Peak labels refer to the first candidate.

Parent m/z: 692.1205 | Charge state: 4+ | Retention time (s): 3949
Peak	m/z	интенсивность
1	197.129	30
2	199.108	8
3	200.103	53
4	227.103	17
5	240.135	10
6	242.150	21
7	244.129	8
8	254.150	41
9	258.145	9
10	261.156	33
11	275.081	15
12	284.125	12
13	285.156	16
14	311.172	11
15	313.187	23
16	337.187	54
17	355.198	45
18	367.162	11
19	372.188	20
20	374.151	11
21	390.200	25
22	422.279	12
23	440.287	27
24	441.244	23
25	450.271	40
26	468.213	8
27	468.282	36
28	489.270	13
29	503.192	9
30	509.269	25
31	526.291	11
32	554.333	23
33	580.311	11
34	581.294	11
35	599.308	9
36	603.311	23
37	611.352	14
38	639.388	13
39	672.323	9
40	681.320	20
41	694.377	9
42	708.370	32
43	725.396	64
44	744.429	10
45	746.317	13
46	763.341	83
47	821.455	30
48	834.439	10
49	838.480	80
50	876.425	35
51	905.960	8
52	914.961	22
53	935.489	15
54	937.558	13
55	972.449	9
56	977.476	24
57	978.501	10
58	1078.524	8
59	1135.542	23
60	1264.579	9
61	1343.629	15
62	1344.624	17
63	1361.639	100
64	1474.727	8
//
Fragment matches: 261.156 [y2 +NK], 390.200 [y3 +E], 489.270 [y4 +V], 603.311 [y5 +N], 763.341 [y6 +C[Carbamidomethyl]], 876.425 [y7 +I], 977.476 [y8 +T], 1078.524 [y9 +T], 1135.542 [y10 +G], 1264.579 [y11 +E], 1361.639 [y12 +P], 681.320 [y12²⁺], 1474.727 [y13 +L], 914.961 [y17²⁺], 200.103 [b2 +AQ], 313.187 [b3 +I], 441.244 [b4 +Q], 554.333 [b5 +I], 611.352 [b6 +G], 725.396 [b7 +N], 838.480 [b8 +I], 244.129 [y2-NH3], 372.188 [y3-H2O], 746.317 [y6-NH3], 1343.629 [y12-H2O], 1344.624 [y12-NH3], 672.323 [y12-H2O²⁺], 905.960 [y17-H2O²⁺], 708.370 [b7-NH3], 821.455 [b8-NH3], 197.129 [int VP], 199.108 [int PE-CO], 227.103 [int PE], 240.135 [int VGT-H2O], 242.150 [int QI], 254.150 [int PVG], 258.145 [int VGT], 275.081 [int C[Carbamidomethyl]N], 284.125 [int PEG], 285.156 [int IGN], 355.198 [int PVGT], 374.151 [int C[Carbamidomethyl]NV], 468.282 [int PVGTL], 503.192 [int C[Carbamidomethyl]NVE], 599.308 [int PEGTTI]
Possible identities:
1. AQIQIGNIVPVGTLPEGTTIC[Carbamidomethyl]NVENK, 99%
Modifications: carbamidomethylation on C21 | Molecular formula: C119H201N33O40S | Precursor mass error: +3.6 ppm | Intensity explained: 79% | Cleavages seen: 20 of 25 | Precursor neutral mass: 2764.453 Da | Residues the ladder does not order: A1-Q2, P10-T13, N25-K26

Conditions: Protease: trypsin. The fragments were produced by HCD.